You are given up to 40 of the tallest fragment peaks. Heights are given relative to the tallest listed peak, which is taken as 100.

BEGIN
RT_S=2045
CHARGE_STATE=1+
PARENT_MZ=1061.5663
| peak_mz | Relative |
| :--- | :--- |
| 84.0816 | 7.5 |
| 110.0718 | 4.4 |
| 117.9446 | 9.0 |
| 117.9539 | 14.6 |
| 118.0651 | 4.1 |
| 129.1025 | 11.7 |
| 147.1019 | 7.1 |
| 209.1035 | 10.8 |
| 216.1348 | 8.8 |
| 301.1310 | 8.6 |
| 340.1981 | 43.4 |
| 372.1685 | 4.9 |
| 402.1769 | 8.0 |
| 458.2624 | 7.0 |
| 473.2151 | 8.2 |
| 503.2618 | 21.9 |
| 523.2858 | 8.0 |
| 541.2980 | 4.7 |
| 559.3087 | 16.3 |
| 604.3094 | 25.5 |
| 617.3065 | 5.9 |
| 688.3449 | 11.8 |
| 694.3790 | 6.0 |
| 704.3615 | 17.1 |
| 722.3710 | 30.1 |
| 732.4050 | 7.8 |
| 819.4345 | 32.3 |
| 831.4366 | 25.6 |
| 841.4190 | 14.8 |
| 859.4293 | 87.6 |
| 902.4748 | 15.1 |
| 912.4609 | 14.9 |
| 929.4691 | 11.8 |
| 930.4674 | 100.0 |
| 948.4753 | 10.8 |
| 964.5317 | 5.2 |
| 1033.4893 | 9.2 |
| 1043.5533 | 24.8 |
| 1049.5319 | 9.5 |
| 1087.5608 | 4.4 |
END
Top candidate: LESKTYHAL (0.99)
Modified residues: none
Elemental formula: C48H76N12O15
Explained intensity: 83%
Backbone bonds with an ion: 8 of 8
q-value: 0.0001
From protein: 26S proteasome non-ATPase regulatory subunit 11 (PSMD11, O00231)
Protein positions: 172-180
Stretches of unproven order: none
Explained peaks:
340.20 → y3
503.26 → y4
604.31 → y5
732.41 → y6
819.43 → y7
948.48 → y8
458.26 → b4
559.31 → b5
722.37 → b6
859.43 → b7
930.47 → b8
541.30 → b5-H2O
704.36 → b6-H2O
841.42 → b7-H2O
912.46 → b8-H2O
694.38 → a6
831.44 → a7
902.47 → a8
1043.55 → parent-H2O
209.10 → internal HA
216.13 → internal SK
301.13 → internal YH
372.17 → internal YHA
402.18 → internal TYH
473.22 → internal TYHA
84.08 → K-NH3 immonium
110.07 → H immonium

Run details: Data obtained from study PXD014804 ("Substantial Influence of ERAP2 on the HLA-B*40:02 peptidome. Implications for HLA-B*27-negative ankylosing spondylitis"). The analysed material came from Homo sapiens. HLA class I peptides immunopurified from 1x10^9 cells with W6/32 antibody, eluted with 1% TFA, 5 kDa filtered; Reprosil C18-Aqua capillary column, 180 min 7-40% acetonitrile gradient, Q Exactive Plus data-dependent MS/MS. Experimental condition: strain: HMy2.C1R transfected with HLA-B*40:02; material: B lymphoblastoid cells; extract: HLA class I-bound peptides (W6/32 immunoaffinity, acid elution). Digestion protocol: none (no protease). Peptide fragmentation: HCD.